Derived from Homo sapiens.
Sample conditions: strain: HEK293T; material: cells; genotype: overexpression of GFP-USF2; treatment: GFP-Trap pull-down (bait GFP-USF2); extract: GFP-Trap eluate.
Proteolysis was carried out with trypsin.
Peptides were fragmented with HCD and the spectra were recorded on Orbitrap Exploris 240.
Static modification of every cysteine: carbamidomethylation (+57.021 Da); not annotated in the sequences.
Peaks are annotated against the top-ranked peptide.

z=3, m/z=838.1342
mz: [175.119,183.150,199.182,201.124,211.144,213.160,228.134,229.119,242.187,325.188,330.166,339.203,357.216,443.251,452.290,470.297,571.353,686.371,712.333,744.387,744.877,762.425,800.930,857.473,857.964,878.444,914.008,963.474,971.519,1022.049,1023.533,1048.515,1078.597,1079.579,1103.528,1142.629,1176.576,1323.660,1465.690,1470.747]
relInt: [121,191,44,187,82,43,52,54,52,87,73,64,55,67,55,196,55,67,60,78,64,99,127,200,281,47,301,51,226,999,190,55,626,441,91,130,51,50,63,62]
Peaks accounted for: 175.119 -> y1 +R; 744.387 -> y12^2; 800.930 -> y13^2 +I; 857.473 -> y14^2 +I; 914.008 -> y15^2 +I; 971.519 -> y16^2 +D; 1022.049 -> y17^2 +T; 1078.597 -> y18^2 +I; 1142.629 -> y19^2 +K; 229.119 -> b2 +DL; 357.216 -> b3 +K; 470.297 -> b4 +I; 571.353 -> b5 +T; 686.371 -> b6 +D; 878.444 -> y7-NH3; 1176.576 -> y10-NH3; 1323.660 -> y11-NH3; 1470.747 -> y12-NH3; 339.203 -> b3-H2O; 452.290 -> b4-H2O; 201.124 -> a2; 242.187 -> internal-LK; 330.166 -> internal-ITD; 443.251 -> internal-ITDI
First choice: DLKITDIIIFFQAVCRGYLAR - 90%
Mods: only the fixed ones; Theoretical neutral mass: 2511.3672 Da; Mass error: +5.4 ppm; Explained intensity: 68%; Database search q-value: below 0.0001; Protein's organism: Homo sapiens